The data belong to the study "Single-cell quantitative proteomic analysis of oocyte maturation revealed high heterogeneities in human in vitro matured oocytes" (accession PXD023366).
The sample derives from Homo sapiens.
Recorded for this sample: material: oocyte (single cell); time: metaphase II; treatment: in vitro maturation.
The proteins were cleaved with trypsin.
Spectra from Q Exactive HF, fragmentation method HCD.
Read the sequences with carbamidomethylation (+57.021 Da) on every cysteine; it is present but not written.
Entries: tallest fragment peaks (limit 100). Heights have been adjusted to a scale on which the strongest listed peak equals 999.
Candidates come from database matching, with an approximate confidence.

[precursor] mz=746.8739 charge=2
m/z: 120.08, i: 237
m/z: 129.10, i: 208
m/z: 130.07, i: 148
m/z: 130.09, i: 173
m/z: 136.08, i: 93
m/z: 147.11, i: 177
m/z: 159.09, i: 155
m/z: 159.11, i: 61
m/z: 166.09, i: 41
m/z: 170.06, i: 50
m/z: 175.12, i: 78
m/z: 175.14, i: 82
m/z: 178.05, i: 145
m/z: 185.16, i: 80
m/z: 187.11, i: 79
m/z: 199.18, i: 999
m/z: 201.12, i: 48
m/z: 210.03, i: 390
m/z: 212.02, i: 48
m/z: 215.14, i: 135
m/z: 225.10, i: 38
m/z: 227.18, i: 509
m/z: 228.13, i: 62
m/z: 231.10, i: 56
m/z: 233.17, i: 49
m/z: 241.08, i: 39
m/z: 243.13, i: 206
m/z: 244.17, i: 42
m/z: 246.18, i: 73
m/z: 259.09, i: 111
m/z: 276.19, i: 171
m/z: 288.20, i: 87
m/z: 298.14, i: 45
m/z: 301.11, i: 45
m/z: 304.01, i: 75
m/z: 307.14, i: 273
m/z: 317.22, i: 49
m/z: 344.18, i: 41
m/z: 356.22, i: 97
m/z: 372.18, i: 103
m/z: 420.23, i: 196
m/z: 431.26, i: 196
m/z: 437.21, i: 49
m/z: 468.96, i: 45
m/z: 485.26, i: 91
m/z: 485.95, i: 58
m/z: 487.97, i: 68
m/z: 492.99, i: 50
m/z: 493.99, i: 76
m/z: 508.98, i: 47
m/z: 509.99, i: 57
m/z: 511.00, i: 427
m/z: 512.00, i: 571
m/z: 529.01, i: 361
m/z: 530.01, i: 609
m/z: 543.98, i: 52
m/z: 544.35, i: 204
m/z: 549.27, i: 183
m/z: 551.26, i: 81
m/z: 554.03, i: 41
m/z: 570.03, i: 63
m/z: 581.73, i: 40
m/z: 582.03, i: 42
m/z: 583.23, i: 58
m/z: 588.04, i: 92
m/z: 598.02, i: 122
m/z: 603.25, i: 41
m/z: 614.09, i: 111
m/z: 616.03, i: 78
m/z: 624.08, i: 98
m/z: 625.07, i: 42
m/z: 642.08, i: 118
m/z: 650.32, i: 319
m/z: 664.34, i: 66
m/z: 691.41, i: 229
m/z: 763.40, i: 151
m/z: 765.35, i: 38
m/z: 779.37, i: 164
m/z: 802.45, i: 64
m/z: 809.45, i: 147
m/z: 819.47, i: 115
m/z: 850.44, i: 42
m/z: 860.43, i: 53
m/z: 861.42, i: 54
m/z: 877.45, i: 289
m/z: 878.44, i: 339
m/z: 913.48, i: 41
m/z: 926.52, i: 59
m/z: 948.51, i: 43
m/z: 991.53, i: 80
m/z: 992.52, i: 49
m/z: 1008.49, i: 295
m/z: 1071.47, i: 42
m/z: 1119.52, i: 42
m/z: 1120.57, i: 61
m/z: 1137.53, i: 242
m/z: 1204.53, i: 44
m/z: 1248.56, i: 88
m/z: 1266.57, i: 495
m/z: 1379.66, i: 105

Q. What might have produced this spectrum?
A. ILEEMNLTELCK
Posterior probability: 0.99

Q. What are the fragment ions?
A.
  199.18 a2
  227.18 b2
  1266.57 y10
  650.32 y5
  1008.49 y8
  877.45 y7
  307.14 y2
  1137.53 y9
  129.10 y1-H2O
  420.23 y3
  549.27 y4
  147.11 y1
  130.09 y1-NH3
  763.40 y6
  1379.66 y11
  372.18 internal-LEE
  356.22 b3
  485.26 b4
  1248.56 y10-H2O
  860.43 y7-NH3
  1119.52 y9-H2O
  344.18 internal-LTE

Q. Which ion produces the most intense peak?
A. Peak at m/z 199.18, assigned a2: the first 2 residues (IL), charge 1+, minus CO.

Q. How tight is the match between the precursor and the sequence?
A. Theoretical m/z = 746.8729, thus error = +1.3 ppm.

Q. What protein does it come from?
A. NACHT, LRR and PYD domains-containing protein 7 (NLRP7, Q8WX94), residues 74 to 85.

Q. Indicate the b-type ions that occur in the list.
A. b2, b3 and b4.